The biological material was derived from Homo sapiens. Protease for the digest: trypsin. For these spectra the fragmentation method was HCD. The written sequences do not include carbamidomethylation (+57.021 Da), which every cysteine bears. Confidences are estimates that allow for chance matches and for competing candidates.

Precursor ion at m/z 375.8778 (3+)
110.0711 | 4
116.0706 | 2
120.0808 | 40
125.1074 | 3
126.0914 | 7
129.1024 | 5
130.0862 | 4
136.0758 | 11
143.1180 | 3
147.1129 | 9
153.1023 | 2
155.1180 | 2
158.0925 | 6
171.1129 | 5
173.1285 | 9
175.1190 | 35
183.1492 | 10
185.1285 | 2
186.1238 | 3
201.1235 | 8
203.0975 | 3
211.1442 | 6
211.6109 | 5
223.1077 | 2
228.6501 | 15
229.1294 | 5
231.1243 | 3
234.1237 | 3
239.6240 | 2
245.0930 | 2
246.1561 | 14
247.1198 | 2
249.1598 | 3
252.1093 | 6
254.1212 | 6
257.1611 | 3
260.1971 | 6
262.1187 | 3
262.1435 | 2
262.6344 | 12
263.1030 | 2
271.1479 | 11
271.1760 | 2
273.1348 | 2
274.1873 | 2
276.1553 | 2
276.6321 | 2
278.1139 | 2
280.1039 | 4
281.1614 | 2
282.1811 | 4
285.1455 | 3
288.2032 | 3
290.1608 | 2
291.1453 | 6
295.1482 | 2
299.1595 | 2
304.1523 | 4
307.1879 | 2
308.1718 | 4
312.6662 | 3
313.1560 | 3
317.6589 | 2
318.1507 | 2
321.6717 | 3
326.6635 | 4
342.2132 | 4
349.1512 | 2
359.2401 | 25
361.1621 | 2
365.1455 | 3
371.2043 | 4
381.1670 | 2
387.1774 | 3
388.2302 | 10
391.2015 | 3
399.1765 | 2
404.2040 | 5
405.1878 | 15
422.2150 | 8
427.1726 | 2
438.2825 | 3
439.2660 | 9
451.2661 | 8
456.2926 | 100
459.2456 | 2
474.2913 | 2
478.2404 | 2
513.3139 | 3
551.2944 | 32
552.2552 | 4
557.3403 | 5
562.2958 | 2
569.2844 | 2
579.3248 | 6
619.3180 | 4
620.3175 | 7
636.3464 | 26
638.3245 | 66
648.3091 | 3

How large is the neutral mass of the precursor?
It is 1124.612 Da, since (m/z − 1.00728) × 3 gives that value.

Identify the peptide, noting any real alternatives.
[+42.0106]-KHNFTPLAR, 99%

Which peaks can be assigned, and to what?
- y4, 456.29
- imm(F), 120.08
- y1, 175.12
- y3, 359.24
- y4 2+, 228.65
- b3-NH3, 405.19
- y2, 246.16
- int(PL-CO), 183.15
- y4-NH3, 439.27
- b3, 422.22
- int(PL), 211.14
- b2-NH3, 291.15
- y1-NH3, 158.09
- int(HN), 252.11
- b3 2+, 211.61
- y5, 557.34
- b3-H2O, 404.20
- y2-NH3, 229.13
- b1, 171.11
- imm(H), 110.07
- b2, 308.17
- int(PLA), 282.18
- b5-H2O 2+, 326.66
- b4-NH3, 552.26
- y3-NH3, 342.21
- a1, 143.12
- int(NF-CO), 234.12
- y4-H2O, 438.28
- int(NF), 262.12
- b3-NH3 2+, 203.10
- b4 2+, 285.15
- int(HNF), 399.18
- int(LA), 185.13
- b4-NH3 2+, 276.63
- b2-H2O, 290.16
- b4, 569.28

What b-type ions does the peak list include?
b1, b2, b3 and b4.

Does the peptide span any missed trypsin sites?
1; cleavage was missed after K1.

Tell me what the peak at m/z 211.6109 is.
m/z 211.6109 is identified as b3 2+, representing the first 3 residues (KHN), charge 2+.